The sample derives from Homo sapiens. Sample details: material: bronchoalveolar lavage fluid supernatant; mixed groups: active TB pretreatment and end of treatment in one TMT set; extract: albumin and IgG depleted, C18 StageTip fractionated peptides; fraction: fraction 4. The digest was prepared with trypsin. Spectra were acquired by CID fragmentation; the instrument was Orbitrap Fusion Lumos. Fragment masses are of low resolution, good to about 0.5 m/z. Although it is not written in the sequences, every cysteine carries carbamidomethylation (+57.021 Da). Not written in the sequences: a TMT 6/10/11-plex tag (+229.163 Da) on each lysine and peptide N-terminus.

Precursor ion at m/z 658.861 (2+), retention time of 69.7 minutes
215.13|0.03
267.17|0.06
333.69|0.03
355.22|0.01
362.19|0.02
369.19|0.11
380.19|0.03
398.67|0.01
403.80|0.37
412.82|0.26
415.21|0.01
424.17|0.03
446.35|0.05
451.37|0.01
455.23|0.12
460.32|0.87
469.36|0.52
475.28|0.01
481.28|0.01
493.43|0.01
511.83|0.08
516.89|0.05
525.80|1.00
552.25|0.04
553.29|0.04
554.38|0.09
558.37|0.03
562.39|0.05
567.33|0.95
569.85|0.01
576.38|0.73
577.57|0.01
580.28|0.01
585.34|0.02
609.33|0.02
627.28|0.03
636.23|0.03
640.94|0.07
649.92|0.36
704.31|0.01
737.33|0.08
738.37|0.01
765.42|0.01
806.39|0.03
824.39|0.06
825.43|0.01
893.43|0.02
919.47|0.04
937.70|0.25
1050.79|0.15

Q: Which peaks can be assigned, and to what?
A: 267.17: y2 | 333.69: b6^2 | 362.19: y3-H2O | 369.19: b7^2 | 380.19: y3 | 412.82: b8^2 | 424.17: b2 | 469.36: b9^2 | 525.80: b10^2 | 552.25: b4 | 562.39: y5-H2O | 576.38: b11^2 | 649.92: prec-H2O^2 | 737.33: b7 | 738.37: b7+i | 806.39: b8-H2O | 824.39: b8 | 825.43: b8+i | 919.47: b9-H2O | 937.70: b9 | 1050.79: b10

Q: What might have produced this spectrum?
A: GHGAGGASILTF, 99%

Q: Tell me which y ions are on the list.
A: y2 and y3.